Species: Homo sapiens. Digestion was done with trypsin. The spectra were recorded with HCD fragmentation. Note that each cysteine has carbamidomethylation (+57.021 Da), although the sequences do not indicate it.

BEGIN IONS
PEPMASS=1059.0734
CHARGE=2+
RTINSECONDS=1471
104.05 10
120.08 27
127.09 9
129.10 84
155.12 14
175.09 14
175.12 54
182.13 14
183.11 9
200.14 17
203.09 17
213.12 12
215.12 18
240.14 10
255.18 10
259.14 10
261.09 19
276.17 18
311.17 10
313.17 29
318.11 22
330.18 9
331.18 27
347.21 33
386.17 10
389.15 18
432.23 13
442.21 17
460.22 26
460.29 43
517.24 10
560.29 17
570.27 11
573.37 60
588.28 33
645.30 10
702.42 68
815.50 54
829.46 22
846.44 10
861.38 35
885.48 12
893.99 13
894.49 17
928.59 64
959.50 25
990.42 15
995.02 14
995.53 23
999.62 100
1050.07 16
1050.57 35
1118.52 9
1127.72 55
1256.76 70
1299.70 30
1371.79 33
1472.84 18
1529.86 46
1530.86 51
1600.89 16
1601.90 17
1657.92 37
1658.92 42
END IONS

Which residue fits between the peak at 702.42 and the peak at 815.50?
The match is leucine or isoleucine (L/I): gap 113.08, residue mass 113.08.

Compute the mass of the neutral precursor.
2116.132 Da = 2 × (m/z − 1.00728).

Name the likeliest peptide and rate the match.
KAMEGAGTDEKALIEILATR, 99%

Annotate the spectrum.
ion	m/z
y1	175.12
y2	276.17
y3	347.21
y4	460.29
y5	573.37
y6	702.42
y7	815.50
y8	928.59
y9	999.62
y10	1127.72
y11	1256.76
y12	1371.79
y13	1472.84
y14	1529.86
y15	1600.89
y16	1657.92
y16²⁺	829.46
y17²⁺	893.99
y18²⁺	959.50
y19²⁺	995.02
b2	200.14
b3	331.18
b4	460.22
b5	517.24
b6	588.28
b7	645.30
b9	861.38
b10	990.42
b11	1118.52
y2-NH3	259.14
y3-NH3	330.18
b2-H2O	182.13
b2-NH3	183.11
b3-H2O	313.17
b4-H2O	442.21
b6-H2O	570.27
a4	432.23
a6	560.29
p-H2O²⁺	1050.07
p-NH3²⁺	1050.57
internal AM-CO	175.09
internal AM	203.09
internal ME	261.09
internal MEG	318.11
internal AMEG	389.15
imm. M	104.05
y17²⁺ M+1	894.49
y19²⁺ M+1	995.53
y14 M+1	1530.86
y15 M+1	1601.90
y16 M+1	1658.92

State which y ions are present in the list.
y1, y2, y3, y4, y5, y6, y7, y8, y9, y10, y11, y12, y13, y14, y15, y16, y17, y18 and y19.

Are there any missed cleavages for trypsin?
2: after K1 and K11.